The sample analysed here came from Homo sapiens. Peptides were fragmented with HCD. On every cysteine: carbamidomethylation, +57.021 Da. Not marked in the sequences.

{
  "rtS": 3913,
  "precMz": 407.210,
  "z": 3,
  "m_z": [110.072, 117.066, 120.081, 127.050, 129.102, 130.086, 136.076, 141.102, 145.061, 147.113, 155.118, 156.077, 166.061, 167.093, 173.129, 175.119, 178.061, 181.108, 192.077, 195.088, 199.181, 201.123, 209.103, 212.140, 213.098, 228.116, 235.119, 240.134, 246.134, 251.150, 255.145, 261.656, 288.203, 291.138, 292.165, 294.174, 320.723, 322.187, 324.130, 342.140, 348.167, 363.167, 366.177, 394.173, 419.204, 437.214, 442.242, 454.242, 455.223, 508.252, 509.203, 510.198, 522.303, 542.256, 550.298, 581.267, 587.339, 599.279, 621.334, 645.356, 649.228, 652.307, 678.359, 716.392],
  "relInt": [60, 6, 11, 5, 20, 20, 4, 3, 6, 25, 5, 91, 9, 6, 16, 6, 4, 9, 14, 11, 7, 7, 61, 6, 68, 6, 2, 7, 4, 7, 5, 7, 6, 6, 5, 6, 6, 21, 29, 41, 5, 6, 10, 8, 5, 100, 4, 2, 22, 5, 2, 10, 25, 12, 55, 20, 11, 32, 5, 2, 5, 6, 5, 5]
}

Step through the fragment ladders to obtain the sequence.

Since the precursor at m/z 407.210 has charge 3+, its neutral mass is 1218.608 Da.

From a start of water plus a proton (19.018), the y ions read from the C-terminal end:
y1 156.077: +137.059 = H
y2 213.098: +57.021 = G
y3 342.140: +129.042 = E
y4 455.223: +113.083 = L/I
y5 542.256: +87.033 = S
y6 599.279: +57.023 = G
Last y ion to whole peptide (MH+): 620.34 = an unassigned stretch

Beginning at a proton (1.007), read the b ions from the N-terminus:
b2 209.103: +208.096 = a gap, perhaps A + H
b3 322.187: +113.084 = L/I
b4 437.214: +115.027 = D
b5 550.298: +113.084 = L/I
b6 621.334: +71.036 = A
b7 678.359: +57.025 = G

Reading, N- to C-terminus: [208.096]LDLAGSLEGH (unresolved stretches are given as masses). Any L could be I.

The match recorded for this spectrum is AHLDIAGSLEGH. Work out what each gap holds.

208.096: AH, 208.096 by calculation
Its calculated mass is 1218.599 Da, and the precursor gives 1218.608.

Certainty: highly likely
What each peak is: y1 = 156.077 | y2 = 213.098 | y3 = 342.140 | y4 = 455.223 | y4²⁺ = 228.116 | y5 = 542.256 | y6 = 599.279 | b2 = 209.103 | b3 = 322.187 | b4 = 437.214 | b5 = 550.298 | b6 = 621.334 | b7 = 678.359 | y2-H2O = 195.088 | y3-H2O = 324.130 | y6-H2O = 581.267 | y6-H2O²⁺ = 291.138 | y7-H2O = 652.307 | b4-H2O = 419.204 | a2 = 181.108 | a5 = 522.303 | int GS-CO = 117.066 | int GS-H2O = 127.050 | int GS = 145.061 | int SL-CO = 173.129 | int SL = 201.123 | int HL = 251.150 | int HLD = 366.177 | imm(H) = 110.072